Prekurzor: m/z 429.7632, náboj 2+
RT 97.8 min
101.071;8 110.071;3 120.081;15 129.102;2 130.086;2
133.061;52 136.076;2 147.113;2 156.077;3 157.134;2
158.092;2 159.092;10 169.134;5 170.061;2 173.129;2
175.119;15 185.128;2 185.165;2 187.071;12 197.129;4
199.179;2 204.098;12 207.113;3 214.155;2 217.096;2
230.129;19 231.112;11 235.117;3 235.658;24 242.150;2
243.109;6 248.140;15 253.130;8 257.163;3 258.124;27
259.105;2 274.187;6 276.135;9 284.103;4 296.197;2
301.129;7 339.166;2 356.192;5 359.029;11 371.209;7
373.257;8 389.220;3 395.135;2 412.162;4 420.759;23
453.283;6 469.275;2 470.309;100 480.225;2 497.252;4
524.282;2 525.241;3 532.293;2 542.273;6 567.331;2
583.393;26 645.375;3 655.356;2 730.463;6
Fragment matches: 175.119 [y1], 274.187 [y2], 373.257 [y3], 470.309 [y4], 235.658 [y4²⁺], 583.393 [y5], 730.463 [y6], 276.135 [b2], 389.220 [b3], 158.092 [y1-NH3], 257.163 [y2-NH3], 453.283 [y4-NH3], 258.124 [b2-H2O], 259.105 [b2-NH3], 371.209 [b3-H2O], 567.331 [b5-H2O], 101.071 [a1], 248.140 [a2], 420.759 [parent-H2O²⁺], 169.134 [internal PV-CO], 197.129 [internal PV], 296.197 [internal PVV], 120.081 [immonium F]
First choice: QFIPVVR
Assignment confidence: 0.99
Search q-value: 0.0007; Protein's organism: Gallus gallus; Precursor neutral mass: 857.512 Da; Order taken from the database: none

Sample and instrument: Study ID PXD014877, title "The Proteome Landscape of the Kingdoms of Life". Sample details: organism: Gallus gallus; fraction: high-pH fraction 7. Digestion: trypsin. Spectra were recorded on Q Exactive using HCD fragmentation.